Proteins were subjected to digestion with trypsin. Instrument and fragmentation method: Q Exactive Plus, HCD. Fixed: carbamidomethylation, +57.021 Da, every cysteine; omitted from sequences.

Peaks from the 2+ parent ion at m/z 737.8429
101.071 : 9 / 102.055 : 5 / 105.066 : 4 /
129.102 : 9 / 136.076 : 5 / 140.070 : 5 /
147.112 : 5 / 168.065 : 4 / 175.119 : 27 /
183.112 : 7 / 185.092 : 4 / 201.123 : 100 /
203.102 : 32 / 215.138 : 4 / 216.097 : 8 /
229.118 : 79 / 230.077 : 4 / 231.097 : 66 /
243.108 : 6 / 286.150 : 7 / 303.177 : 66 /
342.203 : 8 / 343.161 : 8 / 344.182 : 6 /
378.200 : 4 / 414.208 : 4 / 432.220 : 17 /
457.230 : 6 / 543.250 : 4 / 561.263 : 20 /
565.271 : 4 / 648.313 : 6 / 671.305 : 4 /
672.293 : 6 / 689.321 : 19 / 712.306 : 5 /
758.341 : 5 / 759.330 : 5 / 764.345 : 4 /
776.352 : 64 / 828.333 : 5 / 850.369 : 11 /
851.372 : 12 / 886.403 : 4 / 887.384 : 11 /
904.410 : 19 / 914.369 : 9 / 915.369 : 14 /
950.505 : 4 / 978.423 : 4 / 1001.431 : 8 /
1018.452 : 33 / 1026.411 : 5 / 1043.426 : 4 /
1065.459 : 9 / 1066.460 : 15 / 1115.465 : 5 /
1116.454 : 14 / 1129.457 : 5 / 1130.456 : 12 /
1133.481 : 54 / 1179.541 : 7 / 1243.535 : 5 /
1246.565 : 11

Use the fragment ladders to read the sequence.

Precursor (2+) at m/z 737.8429: neutral mass 1473.671 Da.

For the y series, read from the C-terminus and start from water plus a proton (19.018):
y1 175.119: +156.101 = R
y2 303.177: +128.058 = Q
y3 432.220: +129.043 = E
y4 561.263: +129.043 = E
y5 689.321: +128.058 = Q
y6 776.352: +87.031 = S
y7 904.410: +128.058 = Q
y8 1018.452: +114.042 = N
y9 1133.481: +115.029 = D
y10 1246.565: +113.084 = L/I
Difference between MH+ and the last y ion: 228.11 = a gap (could be D + L/I, or E + V, in either order)

Starting from a proton (1.007), the b series reads from the N-terminus:
b2 229.118: +228.111 = a gap (could be D + L/I, or E + V, or M + P, in either order)
b3 342.203: +113.085 = L/I
b4 457.230: +115.027 = D

Together the steps give {228.111}LDNQSQEEQR, with each open stretch written as its mass. L stands for leucine or isoleucine, which have the same mass.

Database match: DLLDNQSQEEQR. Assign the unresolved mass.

DL accounts for the 228.111 gap (calc. 228.111).
Whole peptide: calculated 1473.670 Da, measured 1473.671.

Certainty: 99%
Peak labels: 175.119 y1, 303.177 y2, 432.220 y3, 561.263 y4, 689.321 y5, 776.352 y6, 904.410 y7, 1018.452 y8, 1133.481 y9, 1246.565 y10, 229.118 b2, 342.203 b3, 457.230 b4, 286.150 y2-NH3, 414.208 y3-H2O, 543.250 y4-H2O, 671.305 y5-H2O, 672.293 y5-NH3, 758.341 y6-H2O, 759.330 y6-NH3, 886.403 y7-H2O, 887.384 y7-NH3, 1001.431 y8-NH3, 1115.465 y9-H2O, 1116.454 y9-NH3, 201.123 a2, 216.097 int(QS), 230.077 int(DN), 243.108 int(NQ), 343.161 int(LDN), 101.071 imm Q, 102.055 imm E
Looks chimeric with: TELSQSDM(ox)FDQR [z=2] - 231.097 b2, 344.182 b3, 565.271 y4, 712.306 y5, 914.369 y7, 1129.457 y9